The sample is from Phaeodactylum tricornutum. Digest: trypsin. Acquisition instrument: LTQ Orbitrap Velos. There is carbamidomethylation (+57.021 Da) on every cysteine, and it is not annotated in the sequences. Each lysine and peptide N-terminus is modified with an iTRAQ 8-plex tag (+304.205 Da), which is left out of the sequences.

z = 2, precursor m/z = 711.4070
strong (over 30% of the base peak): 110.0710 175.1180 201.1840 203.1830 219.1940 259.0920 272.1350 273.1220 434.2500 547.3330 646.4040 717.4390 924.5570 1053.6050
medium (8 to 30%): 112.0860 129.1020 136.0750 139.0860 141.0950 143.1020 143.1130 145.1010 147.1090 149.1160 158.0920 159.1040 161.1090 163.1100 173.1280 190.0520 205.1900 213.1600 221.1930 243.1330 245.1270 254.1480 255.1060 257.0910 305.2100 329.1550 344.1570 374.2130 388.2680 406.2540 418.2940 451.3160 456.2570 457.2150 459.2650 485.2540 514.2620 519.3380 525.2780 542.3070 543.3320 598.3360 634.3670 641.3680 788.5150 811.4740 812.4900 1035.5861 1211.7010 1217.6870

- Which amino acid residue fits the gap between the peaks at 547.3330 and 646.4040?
  Gap of 99.0710 observed, consistent with residue mass 99.0684 for valine (V).

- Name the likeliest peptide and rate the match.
  ELVAVM(ox)GLNR
Est. probability: 99%
Close rivals: n/a

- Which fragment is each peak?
  b(1) = 434.2500; y(1) = 175.1180; y(9)-CH4SO = 924.5570; b(4) = 717.4390; b(2) = 547.3330; b(3) = 646.4040; y(2)-NH3 = 272.1350; y(8)-CH4SO = 811.4740; y(4) = 459.2650; cleaved tag = 305.2100; immonium R-NH3 = 112.0860; a(1) = 406.2540; y(1)-NH3 = 158.0920; a(2) = 519.3380; y(6)-CH4SO = 641.3680

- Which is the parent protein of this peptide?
  UDP-Glucose-Pyrophosphorylase/Phosphoglucomutase (UGP/PGM, B7GE51), residues 746 to 755.